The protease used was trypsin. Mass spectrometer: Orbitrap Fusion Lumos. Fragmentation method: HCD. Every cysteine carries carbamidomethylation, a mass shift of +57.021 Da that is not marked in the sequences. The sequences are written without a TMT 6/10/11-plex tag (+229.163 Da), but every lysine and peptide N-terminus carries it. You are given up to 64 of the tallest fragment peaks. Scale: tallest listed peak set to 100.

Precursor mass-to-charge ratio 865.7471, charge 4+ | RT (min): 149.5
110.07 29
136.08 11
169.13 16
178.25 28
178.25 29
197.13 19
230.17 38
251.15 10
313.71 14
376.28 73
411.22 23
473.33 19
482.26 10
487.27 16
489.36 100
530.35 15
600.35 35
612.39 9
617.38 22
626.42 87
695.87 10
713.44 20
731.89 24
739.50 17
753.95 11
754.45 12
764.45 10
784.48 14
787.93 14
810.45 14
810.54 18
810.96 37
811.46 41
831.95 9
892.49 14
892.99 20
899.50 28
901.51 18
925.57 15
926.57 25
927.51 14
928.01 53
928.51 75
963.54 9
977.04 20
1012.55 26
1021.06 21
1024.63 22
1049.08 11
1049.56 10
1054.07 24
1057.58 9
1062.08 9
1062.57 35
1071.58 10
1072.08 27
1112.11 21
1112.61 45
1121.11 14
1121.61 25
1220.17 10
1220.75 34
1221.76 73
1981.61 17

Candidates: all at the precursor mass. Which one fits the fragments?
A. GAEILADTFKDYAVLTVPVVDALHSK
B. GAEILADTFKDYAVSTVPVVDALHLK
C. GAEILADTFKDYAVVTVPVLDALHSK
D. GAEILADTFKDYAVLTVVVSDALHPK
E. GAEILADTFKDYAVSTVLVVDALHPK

The peptide is GAEILADTFKDYAVSTVPVVDALHLK (B).

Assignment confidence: near certain
Explained peaks: y1 +K 376.28; y2 +L 489.36; y3 +H 626.42; y3^2 313.71; y4 +L 739.50; y5 +A 810.54; y6 +D 925.57; y7 +V 1024.63; y9 +PV 1220.75; b3 +GAE 487.27; b4 +I 600.35; b5 +L 713.44; b6 +A 784.48; b7 +D 899.50; b11^2 810.45; b13^2 +YA 927.51; b14^2 +V 977.04; b16-H2O^2 1062.08; b16-NH3^2 1062.57; b17-NH3^2 1112.11; internal-VP-CO 169.13; internal-VP 197.13; internal-LH 251.15; internal-PVVD 411.22; internal-PVVDA 482.26; imm(H) 110.07; imm(Y) 136.08; tag ion 230.17; b17-NH3^2+i 1112.61